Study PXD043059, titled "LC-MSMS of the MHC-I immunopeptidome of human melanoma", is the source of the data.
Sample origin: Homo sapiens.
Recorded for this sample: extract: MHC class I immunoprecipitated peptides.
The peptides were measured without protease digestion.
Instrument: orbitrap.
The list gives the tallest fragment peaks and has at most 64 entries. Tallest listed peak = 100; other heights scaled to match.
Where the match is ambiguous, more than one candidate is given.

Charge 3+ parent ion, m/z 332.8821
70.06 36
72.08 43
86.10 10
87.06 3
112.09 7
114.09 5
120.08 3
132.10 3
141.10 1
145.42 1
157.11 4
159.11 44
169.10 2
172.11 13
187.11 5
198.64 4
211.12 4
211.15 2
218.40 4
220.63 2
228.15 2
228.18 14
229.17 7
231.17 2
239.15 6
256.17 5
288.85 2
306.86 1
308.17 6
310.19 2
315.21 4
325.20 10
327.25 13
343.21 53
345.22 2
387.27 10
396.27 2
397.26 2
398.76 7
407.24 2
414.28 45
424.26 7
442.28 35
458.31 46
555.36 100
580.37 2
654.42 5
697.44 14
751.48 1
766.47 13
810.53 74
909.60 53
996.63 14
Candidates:
- SVRVPARVL [0.99]
Mods: none
Chemical formula: C44H81N15O11
Theoretical neutral mass: 995.6240 Da
Precursor error: +0.5 ppm
Intensity explained: 87%
Source protein: Enoyl-CoA delta isomerase 1, mitochondrial (ECI1, P42126)
Residues: 6-14
Organism: Homo sapiens
Residues the ladder does not order: none
Peaks accounted for:
immonium P 70.06
immonium V 72.08
immonium L/I 86.10
immonium R-NH3 112.09
y1-H2O 114.09
y1 132.10
a2 159.11
b2-H2O 169.10
b3(2+) 172.11
b2 187.11
internal AR 228.15
internal VR-CO 228.18
y2 231.17
internal VR 256.17
a3 315.21
b3-H2O 325.20
b3 343.21
y3 387.27
y7-NH3(2+) 397.26
a4 414.28
b4-H2O 424.26
b4 442.28
y4 458.31
y5 555.36
y6 654.42
b7 766.47
y7 810.53
y8 909.60
p 996.63